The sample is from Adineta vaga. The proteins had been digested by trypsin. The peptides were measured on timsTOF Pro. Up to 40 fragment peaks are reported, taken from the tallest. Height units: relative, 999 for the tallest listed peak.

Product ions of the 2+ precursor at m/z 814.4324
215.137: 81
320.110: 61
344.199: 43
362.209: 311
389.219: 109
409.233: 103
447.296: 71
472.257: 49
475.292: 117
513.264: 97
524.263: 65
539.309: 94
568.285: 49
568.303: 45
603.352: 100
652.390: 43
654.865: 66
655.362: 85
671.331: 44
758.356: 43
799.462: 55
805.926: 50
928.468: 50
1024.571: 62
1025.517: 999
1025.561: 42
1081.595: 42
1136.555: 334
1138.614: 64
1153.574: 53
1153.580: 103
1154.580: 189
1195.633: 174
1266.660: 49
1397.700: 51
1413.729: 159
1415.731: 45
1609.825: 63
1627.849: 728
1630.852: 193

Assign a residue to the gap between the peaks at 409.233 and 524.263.
It works out to 115.030, which fits aspartate (D) (residue mass 115.027).

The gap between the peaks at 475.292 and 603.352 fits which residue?
The gap amounts to 128.060; the matching residue is glutamine (Q) at residue mass 128.059.

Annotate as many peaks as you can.
* 409.233 = y3
* 524.263 = y4
* 671.331 = y5
* 758.356 = y6
* 928.468 = y8
* 1025.517 = y9
* 513.264 = y9++
* 1153.574 = y10
* 1266.660 = y11
* 1413.729 = y12
* 215.137 = b2
* 362.209 = b3
* 475.292 = b4
* 603.352 = b5
* 1136.555 = y10-NH3
* 568.285 = y10-H2O++
* 344.199 = b3-H2O
* 447.296 = a4
* 805.926 = parent-NH3++
* 389.219 = int FIQ

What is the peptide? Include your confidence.
TIFIQPIGSFDHPR
Assignment confidence: high

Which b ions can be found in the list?
b2, b3, b4 and b5.

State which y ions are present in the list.
y3, y4, y5, y6, y8, y9, y10, y11 and y12.

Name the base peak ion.
m/z 1025.517 = y9; the last 9 residues (PIGSFDHPR), charge 1+.